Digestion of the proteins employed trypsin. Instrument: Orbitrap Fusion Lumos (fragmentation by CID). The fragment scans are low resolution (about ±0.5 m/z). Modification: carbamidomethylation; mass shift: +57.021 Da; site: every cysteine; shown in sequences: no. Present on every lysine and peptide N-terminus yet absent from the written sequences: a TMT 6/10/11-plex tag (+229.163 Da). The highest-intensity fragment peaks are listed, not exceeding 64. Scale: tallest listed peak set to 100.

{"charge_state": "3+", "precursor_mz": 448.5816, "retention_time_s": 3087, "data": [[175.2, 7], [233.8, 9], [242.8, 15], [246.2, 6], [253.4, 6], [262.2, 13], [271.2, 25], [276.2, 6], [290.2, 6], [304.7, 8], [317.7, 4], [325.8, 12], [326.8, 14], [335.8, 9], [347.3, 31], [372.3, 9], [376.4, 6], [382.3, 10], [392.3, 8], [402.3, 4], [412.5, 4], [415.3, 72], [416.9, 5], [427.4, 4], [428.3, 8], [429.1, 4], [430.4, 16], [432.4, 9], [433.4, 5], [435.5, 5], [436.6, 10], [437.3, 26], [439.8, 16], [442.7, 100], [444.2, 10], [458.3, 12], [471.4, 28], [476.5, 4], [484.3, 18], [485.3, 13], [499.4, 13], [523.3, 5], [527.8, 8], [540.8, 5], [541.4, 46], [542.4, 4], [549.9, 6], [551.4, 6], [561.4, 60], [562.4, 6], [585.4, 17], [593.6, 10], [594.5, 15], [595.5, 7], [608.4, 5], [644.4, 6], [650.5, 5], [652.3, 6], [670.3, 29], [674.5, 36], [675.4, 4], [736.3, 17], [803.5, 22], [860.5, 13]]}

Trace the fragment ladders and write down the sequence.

The precursor m/z of 448.5816 at charge 3+ translates to a neutral mass of 1342.723 Da.

y ladder, read from the C-terminal end, beginning with water plus a proton (19.018):
y1 175.2: +156.2 = R
y2 246.2: +71.0 = A
y3 347.3: +101.1 = T
y4 484.3: +137.0 = H
y5 541.4: +57.1 = G
y6 670.3: +128.9 = E
The gap from the last y ion to the whole peptide (MH+) is 673.4, which corresponds to a gap that could be K(+229.16) + S, after taking off the terminal +229.16

In the b series, reading runs from the N-terminus and begins at a proton (1.007):
b2 430.4: +429.4 = a gap that could be A + E, or L/I + S, or T + V, after taking off the terminal +229.16
b3 561.4: +131.0 = M
b4 674.5: +113.1 = L/I
b5 803.5: +129.0 = E
b6 860.5: +57.0 = G

Reading, N- to C-terminus: [429.4 Da]MLEGHTAR (unresolved stretches are given as masses). I and L are not distinguished.

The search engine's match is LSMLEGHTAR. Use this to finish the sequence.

[+229.1629]-LS accounts for the 429.4 gap (calc. 429.279).
The peptide's calculated mass is 1342.723 Da.

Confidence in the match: very strong
Peaks accounted for:
175.2  y1
242.8  y4++
246.2  y2
262.2  y7+++ or y5-H2O++
271.2  y5++
326.8  y6-H2O++
335.8  y6++
347.3  y3
392.3  y7++
430.4  b2
442.7  precursor-H2O+++
484.3  y4
499.4  b7++
523.3  y5-H2O
541.4  y5
542.4  y5 M+1
549.9  b8++
561.4  b3
562.4  b3 M+1
585.4  b9++
670.3  y6
674.5  b4
675.4  b4 M+1
803.5  b5
860.5  b6